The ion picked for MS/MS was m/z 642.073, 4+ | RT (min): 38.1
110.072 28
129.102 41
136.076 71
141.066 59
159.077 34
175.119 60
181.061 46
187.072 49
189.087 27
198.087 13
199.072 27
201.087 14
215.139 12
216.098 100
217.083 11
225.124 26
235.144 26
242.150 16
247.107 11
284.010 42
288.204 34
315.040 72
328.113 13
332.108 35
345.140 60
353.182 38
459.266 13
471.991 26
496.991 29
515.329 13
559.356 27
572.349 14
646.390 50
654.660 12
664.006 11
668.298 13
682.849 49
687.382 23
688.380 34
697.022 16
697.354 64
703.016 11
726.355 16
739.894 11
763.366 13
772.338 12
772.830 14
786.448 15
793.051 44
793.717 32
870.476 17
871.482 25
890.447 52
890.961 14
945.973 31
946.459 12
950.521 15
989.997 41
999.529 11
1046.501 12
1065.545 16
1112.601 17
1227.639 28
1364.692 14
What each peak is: 175.119 [y1 +R]; 559.356 [y5]; 646.390 [y6 +S]; 870.476 [y8 +SH]; 999.529 [y9 +E]; 1112.601 [y10 +L]; 1227.639 [y11 +D]; 1364.692 [y12 +H]; 682.849 [y12^2+]; 890.447 [y16^2+]; 989.997 [y18^2+ +AQ]; 703.016 [y19^3+ +Q]; 216.098 [b2 +SQ]; 345.140 [b3 +E]; 945.973 [y17-NH3^2+]; 198.087 [b2-H2O]; 199.072 [b2-NH3]; 328.113 [b3-NH3]; 110.072 [imm(H)]; 871.482 [y8 M+1]
Candidate sequences:
  SQELQAQSSQIHDLESHSTVLAR selected as M+1 (confidence 0.90)
Molecular formula: C106H174N34O40
Share of listed intensity explained: 37%
Precursor neutral mass: 2564.263 Da (M+1 peak)
Residues whose order the peaks leave open: S1-Q2, A6-Q7, S8-I11, S16-H17, T19-A22

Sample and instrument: Origin (species): Homo sapiens. Enzyme used for proteolysis: trypsin. The fragmentation method was HCD.